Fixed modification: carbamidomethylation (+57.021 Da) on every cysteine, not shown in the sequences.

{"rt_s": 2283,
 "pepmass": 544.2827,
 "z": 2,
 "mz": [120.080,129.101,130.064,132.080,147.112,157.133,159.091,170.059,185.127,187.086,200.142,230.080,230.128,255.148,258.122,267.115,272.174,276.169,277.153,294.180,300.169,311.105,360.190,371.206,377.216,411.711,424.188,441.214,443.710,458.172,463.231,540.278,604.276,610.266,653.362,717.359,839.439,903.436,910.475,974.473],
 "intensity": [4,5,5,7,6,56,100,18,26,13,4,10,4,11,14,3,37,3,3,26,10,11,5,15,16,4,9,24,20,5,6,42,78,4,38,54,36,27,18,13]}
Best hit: LAWIYM[+15.9949]FK (confidence 99%)
Modifications: oxidation on M6; Calculated mass: 1086.5572 Da; Bonds covered: 7 of 7; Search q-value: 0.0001; From protein: DUF983 domain-containing protein (Fjoh_1731, A5FJ55); Organism: Flavobacterium johnsoniae; Neutral mass: 1086.551 Da; Order not fixed by the main ion series: none
Assigned peaks:
159.091	imm W
604.276	y4
157.133	a2
717.359	y5
540.278	y4-CH4SO
653.362	y5-CH4SO
272.174	internal WI-CO
839.439	y6-CH4SO
903.436	y6
185.127	b2
294.180	y2
441.214	y3
443.710	y6-NH3++
910.475	y7-CH4SO
377.216	y3-CH4SO
371.206	b3
258.122	internal AW
974.473	y7
311.105	internal YM[+15.9949]
300.169	internal WI
424.188	y3-NH3
147.112	y1
463.231	internal WIY
129.101	y1-H2O
458.172	internal YM[+15.9949]F
610.266	internal WIYM[+15.9949]
230.128	internal AW-CO
120.080	imm F
276.169	y2-H2O
277.153	y2-NH3

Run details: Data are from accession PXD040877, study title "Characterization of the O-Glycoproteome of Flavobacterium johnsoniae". The sample analysed here came from Flavobacterium johnsoniae UW101. Peptides were generated by digestion with trypsin. The data come from Orbitrap Fusion Lumos.